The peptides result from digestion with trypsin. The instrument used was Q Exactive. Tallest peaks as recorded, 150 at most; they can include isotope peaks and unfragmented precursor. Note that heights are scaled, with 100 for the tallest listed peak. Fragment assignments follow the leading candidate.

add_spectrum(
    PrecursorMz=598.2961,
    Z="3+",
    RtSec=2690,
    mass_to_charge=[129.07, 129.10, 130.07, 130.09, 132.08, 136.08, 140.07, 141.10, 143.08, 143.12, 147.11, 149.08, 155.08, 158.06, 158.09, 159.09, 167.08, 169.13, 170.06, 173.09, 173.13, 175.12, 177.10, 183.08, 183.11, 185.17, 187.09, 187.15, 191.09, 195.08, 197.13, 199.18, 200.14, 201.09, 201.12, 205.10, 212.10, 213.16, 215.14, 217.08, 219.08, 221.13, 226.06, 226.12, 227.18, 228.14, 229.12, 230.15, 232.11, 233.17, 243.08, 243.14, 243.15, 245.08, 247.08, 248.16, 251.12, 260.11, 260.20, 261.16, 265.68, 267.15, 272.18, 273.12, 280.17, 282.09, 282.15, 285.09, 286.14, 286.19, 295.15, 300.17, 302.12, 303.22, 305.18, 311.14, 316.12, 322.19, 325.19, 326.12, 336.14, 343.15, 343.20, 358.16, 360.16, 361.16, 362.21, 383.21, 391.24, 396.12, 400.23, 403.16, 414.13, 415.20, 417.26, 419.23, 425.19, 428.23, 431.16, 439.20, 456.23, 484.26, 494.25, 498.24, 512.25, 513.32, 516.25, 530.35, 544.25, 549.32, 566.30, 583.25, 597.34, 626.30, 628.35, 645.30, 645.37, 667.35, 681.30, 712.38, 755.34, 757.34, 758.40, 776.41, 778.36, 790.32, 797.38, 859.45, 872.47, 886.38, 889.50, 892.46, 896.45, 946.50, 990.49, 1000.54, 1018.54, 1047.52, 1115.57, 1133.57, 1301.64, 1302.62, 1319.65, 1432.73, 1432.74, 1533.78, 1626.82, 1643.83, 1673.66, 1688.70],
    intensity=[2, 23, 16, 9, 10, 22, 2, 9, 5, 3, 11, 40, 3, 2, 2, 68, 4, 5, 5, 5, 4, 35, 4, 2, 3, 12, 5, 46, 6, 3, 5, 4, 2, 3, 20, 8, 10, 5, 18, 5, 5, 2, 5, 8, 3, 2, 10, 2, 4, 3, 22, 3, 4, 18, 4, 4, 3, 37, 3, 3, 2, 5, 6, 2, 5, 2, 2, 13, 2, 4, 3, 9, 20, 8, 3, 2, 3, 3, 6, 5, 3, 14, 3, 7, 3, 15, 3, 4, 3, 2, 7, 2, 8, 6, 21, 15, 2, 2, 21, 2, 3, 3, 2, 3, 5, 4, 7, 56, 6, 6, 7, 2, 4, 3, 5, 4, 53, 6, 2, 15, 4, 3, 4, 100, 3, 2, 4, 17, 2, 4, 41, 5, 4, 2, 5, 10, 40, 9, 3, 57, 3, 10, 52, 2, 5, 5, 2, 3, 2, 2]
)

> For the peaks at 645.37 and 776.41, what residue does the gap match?
For a gap of 131.04, the match is methionine (M), with residue mass 131.04.

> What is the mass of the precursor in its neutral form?
The m/z less the proton mass (1.00728), all multiplied by 3, is 1791.866 Da.

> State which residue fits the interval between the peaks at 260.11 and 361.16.
gap=101.05; residue=threonine (T); residue mass=101.05

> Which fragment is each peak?
175.12 y1, 303.22 y2, 417.26 y3, 530.35 y4, 265.68 y4^2+, 645.37 y5, 776.41 y6, 889.50 y7, 1018.54 y8, 1133.57 y9, 1319.65 y10, 1432.74 y11, 1533.78 y12, 260.11 b2, 361.16 b3, 158.09 y1-17, 286.19 y2-17, 400.23 y3-17, 513.32 y4-17, 628.35 y5-17, 758.40 y6-18, 872.47 y7-17, 1000.54 y8-18, 1115.57 y9-18, 1301.64 y10-18, 1302.62 y10-17, 1643.83 y13-18, 243.08 b2-17, 343.15 b3-18, 456.23 b4-18, 757.34 b6-18, 886.38 b7-18, 232.11 a2, 187.15 int TL-28, 197.13 int TL-18, 200.14 int IN-28, 201.12 int DI-28, 215.14 int TL, 217.08 int DE-28, 219.08 int MD-28, 228.14 int IN, 229.12 int DI, 243.14 int EI, 243.15 int NK, 245.08 int DE, 247.08 int MD, 272.18 int LW-28, 300.17 int LW, 302.12 int WD, 325.19 int QTL-18, 343.20 int QTL, 358.16 int DEI, 360.16 int IMD, 415.20 int LWD, 431.16 int WDE, 516.25 int TLWD, 544.25 int LWDE, 159.09 imm. W

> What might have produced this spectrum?
MQTLWDEIMDINKR
Assignment confidence: near certain

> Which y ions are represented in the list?
y1, y2, y3, y4, y5, y6, y7, y8, y9, y10, y11 and y12.

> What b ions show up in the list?
b2 and b3.

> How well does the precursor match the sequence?
From the calculated m/z, 598.2955, an error of +0.9 ppm follows.